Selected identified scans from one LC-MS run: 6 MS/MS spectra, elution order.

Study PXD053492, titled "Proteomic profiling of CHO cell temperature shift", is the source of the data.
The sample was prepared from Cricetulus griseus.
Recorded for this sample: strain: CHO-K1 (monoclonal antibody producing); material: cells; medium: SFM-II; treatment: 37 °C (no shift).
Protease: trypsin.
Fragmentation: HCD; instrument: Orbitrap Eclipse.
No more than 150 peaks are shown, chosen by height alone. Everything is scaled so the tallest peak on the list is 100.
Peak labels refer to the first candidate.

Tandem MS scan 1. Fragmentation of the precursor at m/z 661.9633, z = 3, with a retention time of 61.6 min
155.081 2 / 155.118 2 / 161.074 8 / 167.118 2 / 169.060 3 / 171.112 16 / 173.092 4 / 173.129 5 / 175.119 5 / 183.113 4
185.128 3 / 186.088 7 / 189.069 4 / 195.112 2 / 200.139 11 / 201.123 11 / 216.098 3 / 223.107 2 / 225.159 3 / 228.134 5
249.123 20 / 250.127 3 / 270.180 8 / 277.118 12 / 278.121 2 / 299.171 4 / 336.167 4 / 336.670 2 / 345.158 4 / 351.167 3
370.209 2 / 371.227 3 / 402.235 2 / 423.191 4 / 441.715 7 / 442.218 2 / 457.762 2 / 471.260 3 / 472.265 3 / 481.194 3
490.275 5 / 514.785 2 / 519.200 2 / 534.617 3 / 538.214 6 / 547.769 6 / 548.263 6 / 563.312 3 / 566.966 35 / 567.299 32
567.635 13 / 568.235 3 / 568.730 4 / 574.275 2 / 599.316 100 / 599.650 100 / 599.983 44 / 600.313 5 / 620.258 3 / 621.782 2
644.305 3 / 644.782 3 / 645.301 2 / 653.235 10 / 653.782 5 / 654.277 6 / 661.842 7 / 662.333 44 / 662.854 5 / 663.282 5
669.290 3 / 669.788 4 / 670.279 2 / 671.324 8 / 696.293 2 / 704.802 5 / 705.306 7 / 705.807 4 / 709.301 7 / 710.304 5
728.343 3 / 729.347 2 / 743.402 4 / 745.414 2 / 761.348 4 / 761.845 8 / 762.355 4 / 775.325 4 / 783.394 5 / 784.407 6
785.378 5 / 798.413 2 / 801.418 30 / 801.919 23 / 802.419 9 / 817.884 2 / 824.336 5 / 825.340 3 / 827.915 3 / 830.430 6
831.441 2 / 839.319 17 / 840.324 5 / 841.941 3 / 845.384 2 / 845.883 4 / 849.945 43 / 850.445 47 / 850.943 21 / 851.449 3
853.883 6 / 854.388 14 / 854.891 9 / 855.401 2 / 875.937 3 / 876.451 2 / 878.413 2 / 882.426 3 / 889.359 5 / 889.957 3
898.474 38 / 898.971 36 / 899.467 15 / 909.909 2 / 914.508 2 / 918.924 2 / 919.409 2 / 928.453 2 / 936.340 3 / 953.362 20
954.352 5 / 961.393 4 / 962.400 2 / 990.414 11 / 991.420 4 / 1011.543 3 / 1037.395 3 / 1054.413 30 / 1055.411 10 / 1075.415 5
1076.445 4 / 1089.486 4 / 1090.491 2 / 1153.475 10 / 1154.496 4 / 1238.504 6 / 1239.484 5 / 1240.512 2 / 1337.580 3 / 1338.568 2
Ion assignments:
175.119  y1
709.301  y6
824.336  y7
961.393  y8
481.194  y8++
1075.415  y9
538.214  y9++
1238.504  y10
1337.580  y11
669.290  y11++
704.802  y12++
761.348  y13++
853.883  y15++
277.118  b2
696.293  y12-NH3++
845.384  y15-NH3++
909.909  y16-NH3++
249.123  a2
250.127  a2 M+1
278.121  b2 M+1
669.788  y11++ M+1
705.306  y12++ M+1
705.807  y12++ M+2
710.304  y6 M+1
761.845  y13++ M+1
825.340  y7 M+1
845.883  y15-NH3++ M+1
854.388  y15++ M+1
854.891  y15++ M+2
962.400  y8 M+1
Putative peptide: FEGQLAVYNHDGGPC(cam)YR at M+1 - fairly high
Modifications: carbamidomethylation on C15
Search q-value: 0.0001

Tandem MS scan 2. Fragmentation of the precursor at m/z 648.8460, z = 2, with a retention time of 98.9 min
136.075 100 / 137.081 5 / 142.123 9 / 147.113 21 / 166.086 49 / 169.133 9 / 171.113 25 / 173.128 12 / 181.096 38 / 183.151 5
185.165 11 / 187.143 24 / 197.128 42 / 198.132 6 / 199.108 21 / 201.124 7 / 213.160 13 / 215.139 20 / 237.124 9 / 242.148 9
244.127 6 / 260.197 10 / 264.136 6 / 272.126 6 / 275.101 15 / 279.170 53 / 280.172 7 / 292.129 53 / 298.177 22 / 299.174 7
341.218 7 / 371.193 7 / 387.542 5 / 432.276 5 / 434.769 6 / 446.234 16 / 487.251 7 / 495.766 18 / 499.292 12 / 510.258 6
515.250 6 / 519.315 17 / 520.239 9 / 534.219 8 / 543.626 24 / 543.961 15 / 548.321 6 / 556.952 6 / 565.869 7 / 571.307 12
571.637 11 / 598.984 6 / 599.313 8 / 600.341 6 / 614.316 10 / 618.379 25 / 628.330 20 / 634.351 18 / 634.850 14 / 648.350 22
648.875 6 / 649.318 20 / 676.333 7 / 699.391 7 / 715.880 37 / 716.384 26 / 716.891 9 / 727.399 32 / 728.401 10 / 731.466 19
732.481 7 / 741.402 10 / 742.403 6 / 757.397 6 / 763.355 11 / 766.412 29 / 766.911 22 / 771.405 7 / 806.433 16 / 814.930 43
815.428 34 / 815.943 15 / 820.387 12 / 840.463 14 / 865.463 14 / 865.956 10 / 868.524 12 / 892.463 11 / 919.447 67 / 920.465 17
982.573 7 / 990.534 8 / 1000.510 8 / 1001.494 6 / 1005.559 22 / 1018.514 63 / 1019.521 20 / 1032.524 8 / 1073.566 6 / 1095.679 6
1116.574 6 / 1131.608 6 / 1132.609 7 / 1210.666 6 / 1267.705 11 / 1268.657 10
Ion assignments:
166.086  y1
279.170  y2
892.463  y8
1005.559  y9
292.129  b2
520.239  b4
763.355  b6
820.387  b7
919.447  b8
1018.514  b9
1131.608  b10
1116.574  y10-NH3
275.101  b2-NH3
1000.510  b9-H2O
1001.494  b9-NH3
264.136  a2
272.126  internal DGV
371.193  internal DGVV
136.075  Y immonium
137.081  Y immonium M+1
280.172  y2 M+1
1019.521  b9 M+1
1132.609  b10 M+1
Putative peptide: YQLDKDGVVLF - high
Modifications: none
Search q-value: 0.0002

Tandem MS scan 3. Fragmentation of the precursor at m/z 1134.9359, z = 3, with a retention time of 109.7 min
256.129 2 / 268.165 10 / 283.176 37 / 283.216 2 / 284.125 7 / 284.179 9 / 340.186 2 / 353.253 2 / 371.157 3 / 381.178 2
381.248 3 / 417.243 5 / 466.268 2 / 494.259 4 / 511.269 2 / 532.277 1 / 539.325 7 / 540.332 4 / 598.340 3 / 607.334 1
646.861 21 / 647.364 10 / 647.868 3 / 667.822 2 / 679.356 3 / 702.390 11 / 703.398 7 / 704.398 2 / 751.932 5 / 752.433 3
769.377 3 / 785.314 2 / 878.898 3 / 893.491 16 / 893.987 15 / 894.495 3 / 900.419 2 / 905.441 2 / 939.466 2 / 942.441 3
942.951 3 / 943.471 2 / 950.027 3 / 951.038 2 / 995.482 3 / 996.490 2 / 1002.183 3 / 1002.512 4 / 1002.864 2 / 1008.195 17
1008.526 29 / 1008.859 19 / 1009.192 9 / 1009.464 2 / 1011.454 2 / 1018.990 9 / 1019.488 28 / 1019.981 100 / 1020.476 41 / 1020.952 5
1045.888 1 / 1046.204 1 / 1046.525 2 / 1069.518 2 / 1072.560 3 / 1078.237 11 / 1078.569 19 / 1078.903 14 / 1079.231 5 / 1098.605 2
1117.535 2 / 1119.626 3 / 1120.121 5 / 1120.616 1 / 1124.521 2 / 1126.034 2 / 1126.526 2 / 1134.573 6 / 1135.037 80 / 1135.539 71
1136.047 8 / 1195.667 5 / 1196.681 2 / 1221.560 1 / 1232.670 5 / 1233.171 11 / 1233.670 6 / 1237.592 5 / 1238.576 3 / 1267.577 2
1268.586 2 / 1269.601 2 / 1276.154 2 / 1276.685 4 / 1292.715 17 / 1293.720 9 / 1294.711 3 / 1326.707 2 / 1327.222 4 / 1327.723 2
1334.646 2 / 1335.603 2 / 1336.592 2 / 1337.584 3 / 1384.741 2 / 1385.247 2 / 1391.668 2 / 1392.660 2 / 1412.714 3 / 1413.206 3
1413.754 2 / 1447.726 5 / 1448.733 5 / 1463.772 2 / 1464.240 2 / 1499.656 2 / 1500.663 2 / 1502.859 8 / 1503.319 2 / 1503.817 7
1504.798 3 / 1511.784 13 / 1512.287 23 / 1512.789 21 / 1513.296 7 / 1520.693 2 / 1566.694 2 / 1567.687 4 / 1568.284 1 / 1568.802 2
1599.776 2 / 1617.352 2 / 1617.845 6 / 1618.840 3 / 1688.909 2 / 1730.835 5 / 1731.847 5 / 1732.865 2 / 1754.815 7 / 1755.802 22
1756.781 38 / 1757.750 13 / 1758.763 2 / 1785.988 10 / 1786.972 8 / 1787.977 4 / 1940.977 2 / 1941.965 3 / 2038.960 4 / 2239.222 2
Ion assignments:
417.243  y4
532.277  y5
1098.605  y10
1195.667  y11
598.340  y11++
1292.715  y12
646.861  y12++
1502.859  y14
751.932  y14++
1688.909  y16
1785.988  y17
893.491  y17++
950.027  y18++
1119.626  y21++
1232.670  y23++
1326.707  y25++
1412.714  y27++
1511.784  y29++
1045.888  y30+++
1078.237  y31+++
268.165  b3
381.248  b4
939.466  b10
1391.668  b14
1617.845  b16
353.253  a4
256.129  internal PTG
284.125  internal PGE
340.186  internal PEL
371.157  internal PTGD
381.178  internal PGEP
466.268  internal PLPTG
494.259  internal PGEPL
647.364  y12++ M+1
647.868  y12++ M+2
752.433  y14++ M+1
893.987  y17++ M+1
894.495  y17++ M+2
1078.569  y31+++ M+1
1078.903  y31+++ M+2
1079.231  y31+++ M+3
1120.121  y21++ M+1
1120.616  y21++ M+2
1196.681  y11 M+1
1233.171  y23++ M+1
1233.670  y23++ M+2
1293.720  y12 M+1
1392.660  b14 M+1
1413.206  y27++ M+1
1512.287  y29++ M+1
1512.789  y29++ M+2
1513.296  y29++ M+3
1618.840  b16 M+1
Putative peptide: GIPLPTGDTSPEPELLPGEPLPPPKEVIN(deam)GNVK - fairly high
Modifications: deamidation on N29
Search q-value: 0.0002
From protein: Eukaryotic translation initiation factor 3 subunit G (Eif3g, G3H6E1)
Protein's organism: Cricetulus griseus

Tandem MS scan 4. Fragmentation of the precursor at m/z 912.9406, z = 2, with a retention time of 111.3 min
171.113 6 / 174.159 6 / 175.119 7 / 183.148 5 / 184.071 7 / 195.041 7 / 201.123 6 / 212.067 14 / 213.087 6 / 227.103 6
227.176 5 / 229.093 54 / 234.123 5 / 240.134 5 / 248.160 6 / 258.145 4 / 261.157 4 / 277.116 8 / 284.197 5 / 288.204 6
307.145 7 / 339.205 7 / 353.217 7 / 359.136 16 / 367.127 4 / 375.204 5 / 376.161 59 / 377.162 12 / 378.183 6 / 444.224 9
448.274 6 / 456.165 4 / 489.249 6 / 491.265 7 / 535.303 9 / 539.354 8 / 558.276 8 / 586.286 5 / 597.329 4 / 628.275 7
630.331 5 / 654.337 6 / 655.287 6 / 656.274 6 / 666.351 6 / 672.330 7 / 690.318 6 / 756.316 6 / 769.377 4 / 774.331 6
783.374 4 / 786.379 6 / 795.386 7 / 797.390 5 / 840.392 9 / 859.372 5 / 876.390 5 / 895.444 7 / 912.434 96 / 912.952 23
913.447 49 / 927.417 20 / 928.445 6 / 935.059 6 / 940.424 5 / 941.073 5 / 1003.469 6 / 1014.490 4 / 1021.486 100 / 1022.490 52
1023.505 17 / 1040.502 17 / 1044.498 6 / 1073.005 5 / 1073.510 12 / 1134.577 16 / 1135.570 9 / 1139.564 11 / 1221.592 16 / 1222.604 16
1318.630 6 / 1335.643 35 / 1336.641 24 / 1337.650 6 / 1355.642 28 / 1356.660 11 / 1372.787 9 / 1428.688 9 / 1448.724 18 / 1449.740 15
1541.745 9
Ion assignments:
248.160  y2
448.274  y4
535.303  y5
666.351  y6
795.386  y7
1021.486  y9
1134.577  y10
1221.592  y11
1335.643  y12
1448.724  y13
229.093  b2
376.161  b3
489.249  b4
690.318  b6
1003.469  y9-H2O
1318.630  y12-NH3
212.067  b2-NH3
359.136  b3-NH3
786.379  b7-NH3
201.123  internal SL
227.103  internal PE
261.157  internal FL
375.204  internal NFL
377.162  b3 M+1
1022.490  y9 M+1
1222.604  y11 M+1
1336.641  y12 M+1
1337.650  y12 M+2
Putative peptide: NNFLNSLPEEMSSLTK at M+1 - high
Modifications: none
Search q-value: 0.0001

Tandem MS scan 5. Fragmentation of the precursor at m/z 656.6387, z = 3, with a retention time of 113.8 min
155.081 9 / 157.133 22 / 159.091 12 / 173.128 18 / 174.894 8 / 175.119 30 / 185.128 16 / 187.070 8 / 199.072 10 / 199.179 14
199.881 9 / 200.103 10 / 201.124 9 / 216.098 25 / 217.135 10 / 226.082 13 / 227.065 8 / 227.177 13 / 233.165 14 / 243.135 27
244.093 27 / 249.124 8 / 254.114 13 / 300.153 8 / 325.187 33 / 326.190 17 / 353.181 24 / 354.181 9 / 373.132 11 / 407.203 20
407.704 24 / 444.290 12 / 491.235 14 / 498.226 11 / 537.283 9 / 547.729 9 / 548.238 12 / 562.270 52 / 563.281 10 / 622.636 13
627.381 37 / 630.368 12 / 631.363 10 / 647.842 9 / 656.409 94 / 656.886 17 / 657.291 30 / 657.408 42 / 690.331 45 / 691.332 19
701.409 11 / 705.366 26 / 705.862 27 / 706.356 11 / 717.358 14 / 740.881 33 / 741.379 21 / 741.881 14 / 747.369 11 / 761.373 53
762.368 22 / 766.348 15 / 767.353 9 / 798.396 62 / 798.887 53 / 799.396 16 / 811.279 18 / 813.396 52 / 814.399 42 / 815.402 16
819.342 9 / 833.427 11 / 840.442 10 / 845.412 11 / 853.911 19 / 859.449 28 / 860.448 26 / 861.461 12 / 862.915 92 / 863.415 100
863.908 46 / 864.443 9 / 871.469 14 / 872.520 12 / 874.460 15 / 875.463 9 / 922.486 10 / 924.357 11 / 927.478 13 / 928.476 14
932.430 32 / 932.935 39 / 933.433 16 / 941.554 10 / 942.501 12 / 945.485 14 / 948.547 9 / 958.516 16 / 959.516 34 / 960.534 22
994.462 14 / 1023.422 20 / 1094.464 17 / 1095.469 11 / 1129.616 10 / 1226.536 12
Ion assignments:
175.119  y1
491.235  y4
562.270  y5
690.331  y6
761.373  y7
874.460  y8
945.485  y9
705.366  y13++
740.881  y14++
798.396  y15++
862.915  y16++
244.093  b2
373.132  b3
811.279  b7
924.357  b8
1023.422  b9
1094.464  b10
928.476  y9-NH3
853.911  y16-H2O++
226.082  b2-H2O
227.065  b2-NH3
216.098  a2
691.332  y6 M+1
705.862  y13++ M+1
741.379  y14++ M+1
741.881  y14++ M+2
863.415  y16++ M+1
875.463  y8 M+1
1095.469  b10 M+1
Putative peptide: NEEDATELVALAQAMNAR plus a sodium ion in place of a proton (+21.982 Da), site not determined - fairly high
From protein: Ubiquitin-like modifier-activating enzyme 1 (Uba1, G3IBG3)
Protein's organism: Cricetulus griseus

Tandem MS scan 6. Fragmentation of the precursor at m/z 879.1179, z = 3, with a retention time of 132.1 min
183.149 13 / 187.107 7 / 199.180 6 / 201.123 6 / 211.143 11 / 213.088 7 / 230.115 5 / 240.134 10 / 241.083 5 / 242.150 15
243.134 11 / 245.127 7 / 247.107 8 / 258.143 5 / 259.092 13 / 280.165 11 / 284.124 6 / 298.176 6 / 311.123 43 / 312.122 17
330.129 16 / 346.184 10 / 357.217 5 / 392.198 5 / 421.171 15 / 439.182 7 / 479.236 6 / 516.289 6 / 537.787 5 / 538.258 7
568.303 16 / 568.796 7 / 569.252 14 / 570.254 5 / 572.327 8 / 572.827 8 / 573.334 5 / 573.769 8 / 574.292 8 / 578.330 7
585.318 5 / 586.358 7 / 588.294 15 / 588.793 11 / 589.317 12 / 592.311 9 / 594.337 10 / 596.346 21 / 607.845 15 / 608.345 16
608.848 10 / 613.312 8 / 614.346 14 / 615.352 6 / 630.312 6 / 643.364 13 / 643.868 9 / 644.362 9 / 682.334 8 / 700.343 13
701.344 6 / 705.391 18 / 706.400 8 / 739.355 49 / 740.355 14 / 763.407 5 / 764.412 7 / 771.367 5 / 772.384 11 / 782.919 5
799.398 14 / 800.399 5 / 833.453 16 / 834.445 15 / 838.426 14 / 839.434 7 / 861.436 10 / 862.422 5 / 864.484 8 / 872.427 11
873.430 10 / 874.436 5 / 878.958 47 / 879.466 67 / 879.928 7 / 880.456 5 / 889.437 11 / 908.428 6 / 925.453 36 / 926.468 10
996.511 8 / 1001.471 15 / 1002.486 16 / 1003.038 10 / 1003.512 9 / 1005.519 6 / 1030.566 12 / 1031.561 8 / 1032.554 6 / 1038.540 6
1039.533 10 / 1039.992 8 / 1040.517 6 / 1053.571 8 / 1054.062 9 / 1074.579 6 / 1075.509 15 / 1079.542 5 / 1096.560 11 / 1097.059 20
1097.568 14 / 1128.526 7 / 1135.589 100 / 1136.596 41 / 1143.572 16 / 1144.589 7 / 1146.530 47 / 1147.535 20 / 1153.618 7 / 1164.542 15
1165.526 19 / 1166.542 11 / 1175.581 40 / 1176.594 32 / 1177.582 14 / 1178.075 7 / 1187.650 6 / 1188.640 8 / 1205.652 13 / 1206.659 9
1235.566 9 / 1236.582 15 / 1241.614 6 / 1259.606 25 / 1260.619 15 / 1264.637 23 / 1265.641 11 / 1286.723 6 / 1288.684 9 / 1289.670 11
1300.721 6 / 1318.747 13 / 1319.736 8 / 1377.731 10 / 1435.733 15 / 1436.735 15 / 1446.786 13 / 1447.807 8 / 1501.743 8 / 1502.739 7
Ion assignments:
346.184  y3
589.317  y5
908.428  y8
1175.581  y11
588.294  y11++
1288.684  y12
1435.733  y13
1096.560  y21++
1188.640  y23++
259.092  b2
330.129  b3
1003.512  y9-H2O
241.083  b2-H2O
312.122  b3-H2O
588.793  y11++ M+1
1097.059  y21++ M+1
1097.568  y21++ M+2
1176.594  y11 M+1
1436.735  y13 M+1
Putative peptide: EEALSTGGLDLIFLPGLGFDKDGNR at M+1 - fairly high
Modifications: none
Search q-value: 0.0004
From protein: 5-formyltetrahydrofolate cyclo-ligase (Mthfs, G3GTB3)
Protein's organism: Cricetulus griseus